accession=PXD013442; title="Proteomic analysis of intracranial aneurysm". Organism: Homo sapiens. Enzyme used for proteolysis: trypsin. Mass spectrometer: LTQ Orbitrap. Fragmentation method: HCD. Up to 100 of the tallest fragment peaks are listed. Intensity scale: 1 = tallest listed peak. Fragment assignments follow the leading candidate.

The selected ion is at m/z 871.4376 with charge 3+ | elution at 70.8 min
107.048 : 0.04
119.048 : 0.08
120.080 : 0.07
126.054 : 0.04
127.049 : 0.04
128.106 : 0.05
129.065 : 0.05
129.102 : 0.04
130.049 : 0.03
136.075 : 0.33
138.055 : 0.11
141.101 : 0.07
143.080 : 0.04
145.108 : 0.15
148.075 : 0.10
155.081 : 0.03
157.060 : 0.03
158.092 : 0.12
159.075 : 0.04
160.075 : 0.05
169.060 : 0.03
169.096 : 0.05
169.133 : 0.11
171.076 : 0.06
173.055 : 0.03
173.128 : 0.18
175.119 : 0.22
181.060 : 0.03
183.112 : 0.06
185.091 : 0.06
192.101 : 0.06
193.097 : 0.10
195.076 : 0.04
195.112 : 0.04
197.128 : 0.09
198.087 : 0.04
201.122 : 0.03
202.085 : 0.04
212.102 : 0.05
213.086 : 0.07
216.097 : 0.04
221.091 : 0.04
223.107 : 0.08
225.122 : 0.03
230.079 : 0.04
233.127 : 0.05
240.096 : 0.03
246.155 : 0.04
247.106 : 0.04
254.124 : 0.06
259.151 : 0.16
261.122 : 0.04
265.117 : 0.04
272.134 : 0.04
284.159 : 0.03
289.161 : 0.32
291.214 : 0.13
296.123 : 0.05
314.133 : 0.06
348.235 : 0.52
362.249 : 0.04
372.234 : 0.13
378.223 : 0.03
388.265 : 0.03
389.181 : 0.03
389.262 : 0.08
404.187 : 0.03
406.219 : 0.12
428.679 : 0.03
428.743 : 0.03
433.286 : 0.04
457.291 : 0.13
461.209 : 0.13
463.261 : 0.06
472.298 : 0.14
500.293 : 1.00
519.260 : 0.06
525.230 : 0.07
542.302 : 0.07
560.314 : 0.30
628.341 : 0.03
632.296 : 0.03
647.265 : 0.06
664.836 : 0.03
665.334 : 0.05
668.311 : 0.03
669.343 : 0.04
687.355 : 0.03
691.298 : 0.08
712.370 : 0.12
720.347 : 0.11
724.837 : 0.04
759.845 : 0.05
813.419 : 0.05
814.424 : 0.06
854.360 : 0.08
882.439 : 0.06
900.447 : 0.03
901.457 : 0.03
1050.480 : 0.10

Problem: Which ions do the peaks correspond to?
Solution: 175.119 -> y1 +R | 289.161 -> y3 +GG | 404.187 -> y4 +D | 461.209 -> y5 +G | 691.298 -> y7 +TE | 854.360 -> y8 +Y | 1050.480 -> y10 +PV | 259.151 -> b1 +[+144.1021]-N | 372.234 -> b2 +L | 500.293 -> b3 +Q | 712.370 -> b5 +PD | 813.419 -> b6 +T | 900.447 -> b7 +S | 158.092 -> y1-NH3 | 272.134 -> y3-NH3 | 882.439 -> b7-H2O | 472.298 -> a3 | 296.123 -> int(PDT-H2O) | 314.133 -> int(PDT) | 136.075 -> Imm-Y | 145.108 -> intact tag | 901.457 -> b7 isotope

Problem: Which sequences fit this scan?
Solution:
  [+144.1021]-NLQPDTSYTVTVVPVYTEGDGGR (confidence 0.99)

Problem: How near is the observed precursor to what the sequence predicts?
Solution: Error +0.8 ppm vs. calculated m/z 871.4369.

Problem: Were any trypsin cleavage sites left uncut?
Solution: No, none.

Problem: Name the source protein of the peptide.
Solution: Collagen alpha-1(XII) chain (COL12A1, Q99715), residues 1902 to 1924.